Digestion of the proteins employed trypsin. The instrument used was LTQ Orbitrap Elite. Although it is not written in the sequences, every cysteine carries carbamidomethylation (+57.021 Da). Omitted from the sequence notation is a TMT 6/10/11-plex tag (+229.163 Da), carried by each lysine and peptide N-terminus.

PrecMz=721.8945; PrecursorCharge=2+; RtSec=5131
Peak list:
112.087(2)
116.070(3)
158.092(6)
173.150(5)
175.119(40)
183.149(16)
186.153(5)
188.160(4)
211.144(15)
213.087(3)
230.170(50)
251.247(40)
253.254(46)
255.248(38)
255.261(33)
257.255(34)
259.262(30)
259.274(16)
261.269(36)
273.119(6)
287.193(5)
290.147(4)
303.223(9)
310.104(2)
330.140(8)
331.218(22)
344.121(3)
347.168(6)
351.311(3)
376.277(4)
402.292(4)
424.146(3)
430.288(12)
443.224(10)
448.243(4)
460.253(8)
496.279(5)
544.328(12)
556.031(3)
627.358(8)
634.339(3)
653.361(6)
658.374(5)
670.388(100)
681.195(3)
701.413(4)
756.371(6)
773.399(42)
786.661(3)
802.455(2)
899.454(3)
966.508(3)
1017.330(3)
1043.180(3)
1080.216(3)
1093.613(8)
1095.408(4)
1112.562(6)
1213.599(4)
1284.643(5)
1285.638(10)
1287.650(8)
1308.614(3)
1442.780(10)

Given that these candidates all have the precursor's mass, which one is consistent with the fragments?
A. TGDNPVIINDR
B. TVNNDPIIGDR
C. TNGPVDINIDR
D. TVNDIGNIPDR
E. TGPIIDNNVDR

Answer: B

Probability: 0.99
Explained peaks:
112.087 → imm. R-NH3
158.092 → y1-NH3
175.119 → y1
230.170 → intact tag
273.119 → y2-NH3
290.147 → y2
303.223 → a1
330.140 → y3-NH3
331.218 → b1
344.121 → internal NND
347.168 → y3
402.292 → a2
430.288 → b2
443.224 → y4-NH3
460.253 → y4
496.279 → internal PIIGD
544.328 → b3
653.361 → y6-NH3
658.374 → b4
670.388 → y6
756.371 → b5-NH3
773.399 → b5
899.454 → y8
966.508 → b7-NH3
1112.562 → y10
1442.780 → parent